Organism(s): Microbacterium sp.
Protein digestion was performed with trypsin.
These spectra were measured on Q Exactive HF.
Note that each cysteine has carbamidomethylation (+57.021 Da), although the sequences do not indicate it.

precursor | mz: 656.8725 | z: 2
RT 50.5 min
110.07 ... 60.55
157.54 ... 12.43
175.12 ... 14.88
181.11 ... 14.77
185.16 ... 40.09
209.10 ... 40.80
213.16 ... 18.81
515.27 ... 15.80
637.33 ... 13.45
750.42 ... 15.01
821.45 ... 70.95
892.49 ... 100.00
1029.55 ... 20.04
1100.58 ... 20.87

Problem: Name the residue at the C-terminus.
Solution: R (arginine).

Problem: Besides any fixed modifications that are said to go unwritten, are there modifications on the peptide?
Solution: No, none.

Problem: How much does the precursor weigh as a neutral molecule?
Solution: Neutral mass: 1311.730 Da; formula: (m/z − 1.00728) × 2.

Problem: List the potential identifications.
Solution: {"VIAHAALYEAVR": "99%"}

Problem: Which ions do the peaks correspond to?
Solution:
* 110.07 = imm H
* 175.12 = y1
* 181.11 = AH-CO internal
* 185.16 = a2
* 209.10 = AH internal
* 213.16 = b2
* 515.27 = y9++
* 637.33 = y5
* 750.42 = y6
* 821.45 = y7
* 892.49 = y8
* 1029.55 = y9
* 1100.58 = y10